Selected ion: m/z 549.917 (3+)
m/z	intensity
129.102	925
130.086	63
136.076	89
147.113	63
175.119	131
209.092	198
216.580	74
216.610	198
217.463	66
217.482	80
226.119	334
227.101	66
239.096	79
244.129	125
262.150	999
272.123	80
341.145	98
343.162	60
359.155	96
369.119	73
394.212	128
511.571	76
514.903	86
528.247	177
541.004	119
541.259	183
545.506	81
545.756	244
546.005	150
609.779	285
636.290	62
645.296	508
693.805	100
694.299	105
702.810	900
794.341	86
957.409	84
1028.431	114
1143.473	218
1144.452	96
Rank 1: DKDAYSSFGSRGDSR
Match probability: 0.99
Could also be: n/a
Theoretical neutral mass: 1646.7285 Da | Bond coverage: 8 of 14 | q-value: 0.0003 | Protein's organism: Mus musculus | Residues the ladder does not order: S6-G12
Annotation: 262.15 is y2 | 702.81 is y13^2 | 645.30 is y12^2 | 226.12 is b2-H2O | 609.78 is y11^2 | 209.09 is y4-NH3^2 | 528.25 is y10^2 | 175.12 is y1 | 244.13 is b2 | 694.30 is y13-NH3^2 | 693.81 is b13^2 | 341.15 is b3-H2O | 359.16 is b3 | 136.08 is Y immonium | 511.57 is y14^3 | 227.10 is b2-NH3 | 636.29 is b12^2

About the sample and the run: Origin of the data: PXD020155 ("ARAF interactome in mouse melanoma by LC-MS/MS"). The sample material stems from Mus musculus. Experimental condition: strain: NRAS-mutated mouse melanoma cells; material: cultured melanoma cells; medium: HAM F-12 with 10% fetal bovine serum; extract: anti-ARAF immunoprecipitation, on-bead tryptic digest. Enzyme: trypsin. Mass spectrometer: Q Exactive HF-X. Fragmentation method: HCD.